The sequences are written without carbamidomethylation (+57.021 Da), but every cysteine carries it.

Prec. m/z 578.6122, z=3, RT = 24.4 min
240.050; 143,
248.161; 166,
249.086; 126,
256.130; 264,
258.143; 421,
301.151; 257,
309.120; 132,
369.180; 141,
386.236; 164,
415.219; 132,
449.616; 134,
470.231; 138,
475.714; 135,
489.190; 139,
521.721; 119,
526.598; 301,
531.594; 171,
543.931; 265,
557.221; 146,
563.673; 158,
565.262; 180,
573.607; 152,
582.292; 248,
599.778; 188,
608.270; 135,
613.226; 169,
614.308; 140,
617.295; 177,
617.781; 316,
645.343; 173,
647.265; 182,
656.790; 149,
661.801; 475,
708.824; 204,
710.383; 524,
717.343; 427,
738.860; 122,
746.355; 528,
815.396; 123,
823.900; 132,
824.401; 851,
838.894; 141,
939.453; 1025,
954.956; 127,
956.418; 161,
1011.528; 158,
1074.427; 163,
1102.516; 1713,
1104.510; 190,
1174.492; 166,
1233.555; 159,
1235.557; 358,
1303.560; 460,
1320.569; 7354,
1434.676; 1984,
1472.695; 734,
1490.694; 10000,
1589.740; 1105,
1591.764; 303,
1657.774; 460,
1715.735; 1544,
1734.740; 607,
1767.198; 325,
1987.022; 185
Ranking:
1. SGVGISMYNDKNGYTK, probability 99%
Explained intensity: 44%
Precursor neutral mass: 1732.815 Da
Residues whose order the peaks leave open: G2-V3, I5-S6, N9-D10, N12-Y14, T15-K16
Interpreted peaks:
248.161 → y2
582.292 → y5
710.383 → y6
939.453 → y8
470.231 → y8(2+)
1102.516 → y9
1233.555 → y10
717.343 → y12(2+)
1490.694 → y13
823.900 → y15(2+)
301.151 → b4
565.262 → y5-NH3
608.270 → y10-H2O(2+)
1303.560 → y11-NH3
708.824 → y12-NH3(2+)
1472.695 → y13-H2O
258.143 → internal-GIS

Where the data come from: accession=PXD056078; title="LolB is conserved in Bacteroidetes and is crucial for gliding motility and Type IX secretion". The sample was taken from Flavobacterium johnsoniae. Digested with trypsin. Note that the instrument was timsTOF Pro.